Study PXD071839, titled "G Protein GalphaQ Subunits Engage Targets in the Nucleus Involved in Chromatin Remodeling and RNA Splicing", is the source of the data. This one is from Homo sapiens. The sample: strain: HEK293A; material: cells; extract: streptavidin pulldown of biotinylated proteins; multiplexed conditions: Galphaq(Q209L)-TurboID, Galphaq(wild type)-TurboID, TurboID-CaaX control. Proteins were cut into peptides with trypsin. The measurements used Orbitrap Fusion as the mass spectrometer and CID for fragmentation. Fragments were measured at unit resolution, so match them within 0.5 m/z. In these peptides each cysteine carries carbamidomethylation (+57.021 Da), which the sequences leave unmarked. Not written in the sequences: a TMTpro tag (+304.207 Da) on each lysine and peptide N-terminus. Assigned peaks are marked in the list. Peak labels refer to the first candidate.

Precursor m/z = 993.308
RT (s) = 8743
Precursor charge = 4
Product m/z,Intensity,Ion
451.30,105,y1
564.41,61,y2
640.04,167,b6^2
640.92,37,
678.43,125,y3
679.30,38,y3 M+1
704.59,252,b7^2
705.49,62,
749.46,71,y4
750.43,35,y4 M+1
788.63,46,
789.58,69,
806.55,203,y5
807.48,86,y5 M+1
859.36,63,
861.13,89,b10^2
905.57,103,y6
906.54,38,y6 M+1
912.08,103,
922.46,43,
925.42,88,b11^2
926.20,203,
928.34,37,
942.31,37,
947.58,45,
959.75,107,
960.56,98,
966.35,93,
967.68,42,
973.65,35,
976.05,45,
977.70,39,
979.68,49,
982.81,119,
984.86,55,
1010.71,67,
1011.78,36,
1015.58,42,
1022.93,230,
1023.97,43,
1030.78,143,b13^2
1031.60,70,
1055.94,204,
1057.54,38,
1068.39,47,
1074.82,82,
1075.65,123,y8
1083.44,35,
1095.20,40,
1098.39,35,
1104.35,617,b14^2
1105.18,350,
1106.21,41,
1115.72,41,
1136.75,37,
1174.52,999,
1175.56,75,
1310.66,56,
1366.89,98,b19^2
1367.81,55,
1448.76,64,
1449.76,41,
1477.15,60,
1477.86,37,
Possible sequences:
* KLDVTIEPSEEPLFPADELYGIVGANLK (firm)
Modified residues: only the fixed ones; Calculated monoisotopic mass: 3969.2172 Da; Intensity explained: 36%; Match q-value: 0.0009; Stretches of unproven order: K1-I6, P8-E10, P12-L13, P15-L19, G21-I22